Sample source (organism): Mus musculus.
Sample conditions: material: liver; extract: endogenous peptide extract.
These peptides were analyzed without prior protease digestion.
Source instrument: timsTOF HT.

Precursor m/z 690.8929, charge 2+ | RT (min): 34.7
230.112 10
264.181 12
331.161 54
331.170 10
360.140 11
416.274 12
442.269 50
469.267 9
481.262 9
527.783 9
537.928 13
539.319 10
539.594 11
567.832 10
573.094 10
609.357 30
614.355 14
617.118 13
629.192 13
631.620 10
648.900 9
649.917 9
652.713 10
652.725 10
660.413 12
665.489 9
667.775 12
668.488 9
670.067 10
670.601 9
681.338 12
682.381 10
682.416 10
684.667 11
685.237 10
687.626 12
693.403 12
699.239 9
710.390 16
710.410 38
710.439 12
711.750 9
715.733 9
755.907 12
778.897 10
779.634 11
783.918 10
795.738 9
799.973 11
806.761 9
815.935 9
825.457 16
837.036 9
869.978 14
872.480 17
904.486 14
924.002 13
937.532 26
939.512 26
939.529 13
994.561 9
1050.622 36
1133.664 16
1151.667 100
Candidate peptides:
  DKVVPVADIITPN | probable
PTMs: none
Chemical formula: C62H105N15O20
Monoisotopic mass: 1379.7660 Da
Intensity explained: 39%
Backbone bonds with an ion: 5 of 12
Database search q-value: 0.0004
Species: Mus musculus
Observed mass: 1379.771 Da
Order not shown by the fragments: D1-V4, V6-I9, P12-N13
Peak annotations: 230.112: y2, 331.161: y3, 442.269: b4, 469.267: b9(2+), 539.319: b5, 567.832: b11-NH3(2+), 609.357: int(PVADII), 682.381: precursor-NH3(2+), 937.532: b9, 939.512: y9, 1050.622: b10, 1133.664: b11-H2O, 1151.667: b11